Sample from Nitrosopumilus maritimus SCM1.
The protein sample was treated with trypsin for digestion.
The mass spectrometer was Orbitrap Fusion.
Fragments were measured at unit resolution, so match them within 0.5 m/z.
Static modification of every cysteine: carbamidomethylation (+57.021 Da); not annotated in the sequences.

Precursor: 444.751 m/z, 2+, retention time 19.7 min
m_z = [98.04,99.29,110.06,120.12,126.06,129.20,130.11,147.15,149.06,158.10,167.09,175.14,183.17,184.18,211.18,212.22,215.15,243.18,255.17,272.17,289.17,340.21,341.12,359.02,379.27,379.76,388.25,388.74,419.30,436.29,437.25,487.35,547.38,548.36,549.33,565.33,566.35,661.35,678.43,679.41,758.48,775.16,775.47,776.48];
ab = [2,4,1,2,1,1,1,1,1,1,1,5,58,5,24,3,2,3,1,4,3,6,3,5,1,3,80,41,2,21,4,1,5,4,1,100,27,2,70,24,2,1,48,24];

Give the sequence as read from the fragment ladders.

The precursor has m/z 444.751 and charge 2+, which gives a neutral mass of 887.487 Da.

y series, read from the C-terminus, beginning at water plus a proton (19.018):
y1 175.14: +156.12 = R
y2 289.17: +114.03 = N
y3 436.29: +147.12 = F
y4 565.33: +129.04 = E
y5 678.43: +113.10 = L/I
y6 775.47: +97.04 = P
From the last y ion to the whole peptide (MH+): 113.02 = L/I

Match = IPIEFNR, mass (calc.) = 887.487 Da. Note that the steps do not separate L from I.

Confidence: firm
Interpreted peaks: 120.12 = F immonium | 175.14 = y1 | 183.17 = a2 | 211.18 = b2 | 272.17 = y2-NH3 | 289.17 = y2 | 388.25 = y6^2 | 419.30 = y3-NH3 | 436.29 = y3 | 437.25 = y3+i | 547.38 = y4-H2O | 565.33 = y4 | 566.35 = y4+i | 661.35 = y5-NH3 | 678.43 = y5 | 679.41 = y5+i | 758.48 = y6-NH3 | 775.47 = y6 | 776.48 = y6+i